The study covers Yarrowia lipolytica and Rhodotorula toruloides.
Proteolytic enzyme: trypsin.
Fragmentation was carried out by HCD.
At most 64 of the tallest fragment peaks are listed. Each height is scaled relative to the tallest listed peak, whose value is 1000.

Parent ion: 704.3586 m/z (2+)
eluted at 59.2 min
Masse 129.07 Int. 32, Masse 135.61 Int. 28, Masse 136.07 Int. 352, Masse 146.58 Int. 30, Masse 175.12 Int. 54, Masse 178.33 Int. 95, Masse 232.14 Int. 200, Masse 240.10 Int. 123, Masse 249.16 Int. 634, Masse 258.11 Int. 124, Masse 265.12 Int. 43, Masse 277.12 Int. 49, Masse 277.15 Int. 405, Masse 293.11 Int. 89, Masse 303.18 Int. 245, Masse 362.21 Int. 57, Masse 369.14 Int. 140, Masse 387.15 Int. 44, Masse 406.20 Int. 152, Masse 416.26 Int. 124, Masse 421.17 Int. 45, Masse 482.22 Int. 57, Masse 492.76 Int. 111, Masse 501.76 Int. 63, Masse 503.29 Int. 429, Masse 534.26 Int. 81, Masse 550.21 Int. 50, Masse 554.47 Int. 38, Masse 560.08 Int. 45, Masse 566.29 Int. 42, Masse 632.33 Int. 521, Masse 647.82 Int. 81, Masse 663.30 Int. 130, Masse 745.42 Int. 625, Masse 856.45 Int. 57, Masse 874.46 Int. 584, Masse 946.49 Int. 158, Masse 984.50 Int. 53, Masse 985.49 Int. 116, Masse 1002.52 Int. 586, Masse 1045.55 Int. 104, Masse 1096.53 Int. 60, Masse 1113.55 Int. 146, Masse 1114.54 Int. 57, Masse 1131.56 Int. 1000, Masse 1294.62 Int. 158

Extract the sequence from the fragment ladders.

The precursor ion (m/z 704.3586, charge 2+) has a neutral mass of 1406.703 Da.

y ions: C-terminus first, starting mass water plus a proton (19.018):
y1 175.12: +156.10 = R
y2 232.14: +57.02 = G
y3 303.18: +71.04 = A
y4 416.26: +113.08 = L/I
y5 503.29: +87.03 = S
y6 632.33: +129.04 = E
y7 745.42: +113.09 = L/I
y8 874.46: +129.04 = E
y9 1002.52: +128.06 = Q
y10 1131.56: +129.04 = E
y11 1294.62: +163.06 = Y
Difference between MH+ and the last y ion: 113.09 = L/I

b series, N-terminal residue first, counted from a proton (1.007):
b2 277.15: +276.14 = possibly L/I + Y (order not shown)
b3 406.20: +129.05 = E
b4 534.26: +128.06 = Q
b5 663.30: +129.04 = E

It matches LYEQELESIAGR, which is 1406.704 Da by calculation. The ladders do not distinguish L from I.

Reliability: almost certain
Fragment assignments: internal AG at 129.07 | immonium Y at 136.07 | y1+ at 175.12 | y2+ at 232.14 | internal EQ-H2O at 240.10 | a2+ at 249.16 | internal EQ at 258.11 | b2+ at 277.15 | internal YE at 293.11 | y3+ at 303.18 | b3+ at 406.20 | y4+ at 416.26 | internal YEQ at 421.17 | y9-H2O++ at 492.76 | y9++ at 501.76 | y5+ at 503.29 | b4+ at 534.26 | internal YEQE at 550.21 | y6+ at 632.33 | y11++ at 647.82 | b5+ at 663.30 | y7+ at 745.42 | y8-H2O+ at 856.45 | y8+ at 874.46 | y9-H2O+ at 984.50 | y9-NH3+ at 985.49 | y9+ at 1002.52 | y10-H2O+ at 1113.55 | y10-NH3+ at 1114.54 | y10+ at 1131.56 | y11+ at 1294.62